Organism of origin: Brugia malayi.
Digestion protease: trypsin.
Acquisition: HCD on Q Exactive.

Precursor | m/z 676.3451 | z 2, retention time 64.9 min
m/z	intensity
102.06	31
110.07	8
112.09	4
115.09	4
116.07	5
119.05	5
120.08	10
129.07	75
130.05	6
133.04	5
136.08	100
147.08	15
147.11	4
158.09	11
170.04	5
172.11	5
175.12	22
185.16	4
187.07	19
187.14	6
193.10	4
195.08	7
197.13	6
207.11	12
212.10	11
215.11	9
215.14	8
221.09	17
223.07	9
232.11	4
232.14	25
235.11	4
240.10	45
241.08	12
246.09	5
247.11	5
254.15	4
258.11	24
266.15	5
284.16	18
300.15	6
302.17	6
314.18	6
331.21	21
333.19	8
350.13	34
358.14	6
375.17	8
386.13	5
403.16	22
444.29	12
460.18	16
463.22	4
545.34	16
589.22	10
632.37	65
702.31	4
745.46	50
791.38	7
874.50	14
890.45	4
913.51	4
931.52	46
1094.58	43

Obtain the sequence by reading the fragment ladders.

The precursor ion (m/z 676.3451, charge 2+) has a neutral mass of 1350.676 Da.

The y-ion series, read from the C-terminus, with a start of 19.018 (water plus a proton):
y1 175.12: +156.10 = R
y2 232.14: +57.02 = G
y3 331.21: +99.07 = V
y4 444.29: +113.08 = L/I
y5 545.34: +101.05 = T
y6 632.37: +87.03 = S
y7 745.46: +113.09 = L/I
y8 874.50: +129.04 = E
y9 931.52: +57.02 = G
y10 1094.58: +163.06 = Y
From the final y ion to the whole peptide (MH+): 257.10 = maybe A + W, or C(+57.02) + P, or E + Q; order not shown

That gives (257.10 Da)YGELSTLVGR; these steps do not settle the rest. L = Leu or Ile.

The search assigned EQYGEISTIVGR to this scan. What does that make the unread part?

257.10: EQ, 257.101 by calculation
Calculated mass 1350.678 Da; observed 1350.676 Da.

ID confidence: 0.99
Peaks accounted for: immonium Y (136.08), y6 (632.37), y7 (745.46), y9 (931.52), b2-H2O (240.10), y10 (1094.58), internal YGE (350.13), a1 (102.06), y2 (232.14), b2 (258.11), b3-H2O (403.16), y1 (175.12), y3 (331.21), internal GE (187.07), internal IST-H2O (284.16), internal YG (221.09), b4-H2O (460.18), y5 (545.34), y8 (874.50), b2-NH3 (241.08), y4 (444.29), y1-NH3 (158.09), b5-H2O (589.22), y2-NH3 (215.11), internal TI (215.14), y3-NH3 (314.18), internal TI-CO (187.14), internal GEI (300.15), internal TI-H2O (197.13), internal IST (302.17), immonium R-NH3 (112.09), internal YG-CO (193.10), y9-H2O (913.51), b6-H2O (702.31), internal YGEI (463.22)